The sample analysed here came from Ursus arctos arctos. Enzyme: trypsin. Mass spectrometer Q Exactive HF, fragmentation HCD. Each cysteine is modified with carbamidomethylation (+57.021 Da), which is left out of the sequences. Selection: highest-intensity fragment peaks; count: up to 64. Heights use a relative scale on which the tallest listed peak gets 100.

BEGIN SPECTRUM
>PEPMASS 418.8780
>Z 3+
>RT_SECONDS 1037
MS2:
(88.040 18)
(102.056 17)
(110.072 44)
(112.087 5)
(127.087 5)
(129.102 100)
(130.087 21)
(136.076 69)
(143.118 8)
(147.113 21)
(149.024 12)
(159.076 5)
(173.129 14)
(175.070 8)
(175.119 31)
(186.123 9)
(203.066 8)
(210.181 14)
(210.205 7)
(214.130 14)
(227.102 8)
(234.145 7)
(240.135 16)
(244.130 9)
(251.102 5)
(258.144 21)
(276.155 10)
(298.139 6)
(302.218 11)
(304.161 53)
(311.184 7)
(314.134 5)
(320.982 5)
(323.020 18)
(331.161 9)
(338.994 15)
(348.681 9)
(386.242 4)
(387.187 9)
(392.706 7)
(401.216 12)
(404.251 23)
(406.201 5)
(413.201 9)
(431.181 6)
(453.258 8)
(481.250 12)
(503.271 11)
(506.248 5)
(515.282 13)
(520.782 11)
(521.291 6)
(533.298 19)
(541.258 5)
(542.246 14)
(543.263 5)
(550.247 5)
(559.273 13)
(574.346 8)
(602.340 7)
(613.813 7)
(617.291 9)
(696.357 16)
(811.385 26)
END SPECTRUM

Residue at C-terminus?
Lysine [K].

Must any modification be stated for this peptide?
No, there is none to report.

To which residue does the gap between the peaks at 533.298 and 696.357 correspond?
Measured gap 163.059 versus residue mass 163.063: a match to tyrosine (Y).

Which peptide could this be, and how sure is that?
KDSLDYEKEK
Estimated confidence: 0.99

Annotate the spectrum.
88.040 immonium D, 102.056 immonium E, 129.102 y1-H2O, 130.087 y1-NH3, 136.076 immonium Y, 147.113 y1, 227.102 b2-NH3, 244.130 b2, 258.144 y2-H2O, 276.155 y2, 314.134 b3-NH3, 331.161 b3, 348.681 y5^2+, 386.242 y3-H2O, 387.187 internal EKE, 404.251 y3, 413.201 precursor-NH3^3+, 431.181 internal DSLD, 515.282 y4-H2O, 533.298 y4, 541.258 b5-H2O, 542.246 b5-NH3, 550.247 internal YEKE, 559.273 b5, 696.357 y5, 811.385 y6